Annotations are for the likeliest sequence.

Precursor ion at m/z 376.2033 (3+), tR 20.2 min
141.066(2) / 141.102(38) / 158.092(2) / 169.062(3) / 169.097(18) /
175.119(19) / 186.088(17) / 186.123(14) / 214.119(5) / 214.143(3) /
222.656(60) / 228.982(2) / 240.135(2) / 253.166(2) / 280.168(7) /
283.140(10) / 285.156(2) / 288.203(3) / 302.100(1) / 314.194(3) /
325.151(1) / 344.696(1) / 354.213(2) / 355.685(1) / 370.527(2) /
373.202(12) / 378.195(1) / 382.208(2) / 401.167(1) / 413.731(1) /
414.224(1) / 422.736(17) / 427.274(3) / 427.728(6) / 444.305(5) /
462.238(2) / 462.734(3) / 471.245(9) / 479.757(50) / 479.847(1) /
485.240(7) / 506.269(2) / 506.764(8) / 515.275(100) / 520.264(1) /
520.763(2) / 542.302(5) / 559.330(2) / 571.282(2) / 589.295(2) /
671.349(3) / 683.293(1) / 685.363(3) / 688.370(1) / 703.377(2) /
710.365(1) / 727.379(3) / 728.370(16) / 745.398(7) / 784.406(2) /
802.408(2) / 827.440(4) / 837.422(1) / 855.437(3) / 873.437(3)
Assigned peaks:
y9^2+ 515.28
y3^2+ 222.66
y8^2+ 479.76
a2 141.10
y1 175.12
b2 169.10
internal AN 186.09
y7^2+ 422.74
y6-NH3 728.37
internal NV-CO 186.12
y6^2+ 373.20
b3 283.14
y8-NH3^2+ 471.25
y9-NH3^2+ 506.76
y4^2+ 280.17
y6 745.40
y3 444.31
y4-NH3 542.30
internal NV 214.12
y7-NH3 827.44
y3-NH3 427.27
y5-NH3 671.35
y6-H2O 727.38
y3-NH3^2+ 214.14
y2-NH3 314.19
a4 354.21
y1-NH3 158.09
y9-H2O^2+ 506.27
internal ANV 285.16
b4 382.21
y4 559.33
precursor-NH3^3+ 370.53
internal VGED 401.17
y7-NH3^2+ 414.22
y5 688.37
y7-H2O^2+ 413.73
b7 683.29
internal GED 302.10
Candidate peptides:
  PANVGEDLRR 99%
Chemical formula: C46H79N17O16
Monoisotopic mass: 1125.5891 Da
Precursor error: -0.9 ppm
Share of listed intensity explained: 88%
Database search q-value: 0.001
Observed mass: 1125.588 Da
Order not shown by the fragments: L8-R9

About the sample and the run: Digestion enzyme: trypsin. The fragmentation method was HCD, and the measurements were made on Orbitrap Exploris 480.